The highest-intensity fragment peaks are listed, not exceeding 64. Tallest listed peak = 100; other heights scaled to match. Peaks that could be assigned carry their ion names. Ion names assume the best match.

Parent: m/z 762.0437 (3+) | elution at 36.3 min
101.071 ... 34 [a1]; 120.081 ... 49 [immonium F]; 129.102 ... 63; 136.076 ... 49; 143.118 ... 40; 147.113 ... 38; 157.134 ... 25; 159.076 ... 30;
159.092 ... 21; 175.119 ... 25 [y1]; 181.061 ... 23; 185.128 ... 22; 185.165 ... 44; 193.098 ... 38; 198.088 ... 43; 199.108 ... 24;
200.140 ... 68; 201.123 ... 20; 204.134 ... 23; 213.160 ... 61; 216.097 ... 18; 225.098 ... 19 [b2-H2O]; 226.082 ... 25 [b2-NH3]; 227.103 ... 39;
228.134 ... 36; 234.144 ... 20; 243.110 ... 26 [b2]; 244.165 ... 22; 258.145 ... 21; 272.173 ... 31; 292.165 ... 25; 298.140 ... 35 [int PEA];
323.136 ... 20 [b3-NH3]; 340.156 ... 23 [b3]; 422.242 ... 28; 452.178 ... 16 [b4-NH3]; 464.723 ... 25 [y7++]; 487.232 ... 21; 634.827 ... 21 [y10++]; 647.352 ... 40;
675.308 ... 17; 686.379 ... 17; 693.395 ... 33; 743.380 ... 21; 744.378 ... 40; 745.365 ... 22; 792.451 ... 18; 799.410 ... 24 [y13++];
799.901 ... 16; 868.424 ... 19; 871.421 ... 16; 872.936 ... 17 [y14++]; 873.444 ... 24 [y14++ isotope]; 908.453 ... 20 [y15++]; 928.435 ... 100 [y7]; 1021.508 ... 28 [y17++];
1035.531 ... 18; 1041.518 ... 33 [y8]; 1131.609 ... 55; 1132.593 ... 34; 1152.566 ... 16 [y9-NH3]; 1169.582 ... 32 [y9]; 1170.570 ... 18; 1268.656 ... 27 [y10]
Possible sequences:
1. QNPEAFTEVVQLPNH(cam)FSNR [65%]

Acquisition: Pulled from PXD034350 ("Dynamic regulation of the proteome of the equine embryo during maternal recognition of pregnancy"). The sample originates from Equus caballus. Sample conditions: material: embryo (conceptus). Protein cleavage by trypsin. The mass spectrometer used was Q Exactive HF, with HCD as the fragmentation method.